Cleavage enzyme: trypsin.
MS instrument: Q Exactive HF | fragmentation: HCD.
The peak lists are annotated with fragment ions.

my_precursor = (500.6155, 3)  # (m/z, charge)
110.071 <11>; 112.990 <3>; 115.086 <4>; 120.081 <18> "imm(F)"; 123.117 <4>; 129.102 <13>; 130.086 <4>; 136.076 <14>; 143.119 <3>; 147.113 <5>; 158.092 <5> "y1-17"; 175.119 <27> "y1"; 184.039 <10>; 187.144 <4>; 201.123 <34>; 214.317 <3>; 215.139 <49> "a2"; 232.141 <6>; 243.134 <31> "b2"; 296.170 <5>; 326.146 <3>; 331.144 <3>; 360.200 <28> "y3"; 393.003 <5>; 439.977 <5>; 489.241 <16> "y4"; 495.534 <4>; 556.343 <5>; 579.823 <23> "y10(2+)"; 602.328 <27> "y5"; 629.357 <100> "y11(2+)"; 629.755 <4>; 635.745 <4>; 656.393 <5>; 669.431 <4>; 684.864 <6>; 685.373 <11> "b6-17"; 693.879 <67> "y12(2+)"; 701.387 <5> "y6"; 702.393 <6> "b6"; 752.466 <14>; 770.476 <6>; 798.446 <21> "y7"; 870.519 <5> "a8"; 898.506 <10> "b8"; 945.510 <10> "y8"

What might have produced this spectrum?
1. IEVGRFPVLEGQR (confidence 99%)

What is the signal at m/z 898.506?
Assignment for m/z 898.506: b8, i.e. the first 8 residues (IEVGRFPV), charge 1+.

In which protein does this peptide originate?
Sulfhydryl oxidase 1 (QSOX1, O00391), residues 314 to 326.